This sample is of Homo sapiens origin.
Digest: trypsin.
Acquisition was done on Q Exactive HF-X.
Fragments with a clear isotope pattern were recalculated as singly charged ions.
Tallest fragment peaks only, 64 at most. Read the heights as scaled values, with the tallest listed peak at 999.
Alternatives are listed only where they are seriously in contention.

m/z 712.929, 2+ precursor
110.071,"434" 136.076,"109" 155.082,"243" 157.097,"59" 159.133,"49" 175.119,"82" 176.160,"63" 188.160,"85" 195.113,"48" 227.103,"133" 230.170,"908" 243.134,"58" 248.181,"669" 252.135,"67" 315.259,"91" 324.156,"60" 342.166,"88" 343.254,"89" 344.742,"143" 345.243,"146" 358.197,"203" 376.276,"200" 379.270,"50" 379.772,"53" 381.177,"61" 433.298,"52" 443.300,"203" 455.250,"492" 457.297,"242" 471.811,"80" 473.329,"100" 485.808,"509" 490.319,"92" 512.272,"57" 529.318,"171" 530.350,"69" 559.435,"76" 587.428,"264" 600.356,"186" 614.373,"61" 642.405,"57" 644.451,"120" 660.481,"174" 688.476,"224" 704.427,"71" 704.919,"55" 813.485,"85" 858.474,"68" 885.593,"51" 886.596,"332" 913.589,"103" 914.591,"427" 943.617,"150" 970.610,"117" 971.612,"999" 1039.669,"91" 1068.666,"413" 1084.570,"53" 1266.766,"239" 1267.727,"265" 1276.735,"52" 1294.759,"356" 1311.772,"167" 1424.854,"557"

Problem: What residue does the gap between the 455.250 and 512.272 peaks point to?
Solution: They sit 57.022 apart, and that matches glycine (G) (residue mass 57.021).

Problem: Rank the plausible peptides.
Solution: [TMT6plex]-K[TMT6plex]TPQGPPEI, probability 0.98

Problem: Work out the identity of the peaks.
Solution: [(230.17, "tag ion"), (1424.85, "precursor"), (485.81, "b5^2"), (455.25, "y4"), (587.43, "b1"), (457.30, "b4^2"), (688.48, "b2"), (358.20, "y3"), (660.48, "a2"), (970.61, "b5"), (913.59, "b4"), (559.44, "a1"), (252.14, "int. GPP"), (381.18, "int. GPPE"), (324.16, "int. PPE"), (243.13, "y2-H2O"), (512.27, "y5"), (1276.74, "b8-NH3"), (885.59, "a4")]

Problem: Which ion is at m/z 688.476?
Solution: The peak at m/z 688.476 comes from b2, that is, the first 2 residues (KT), charge 1+.

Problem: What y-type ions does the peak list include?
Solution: y3, y4 and y5.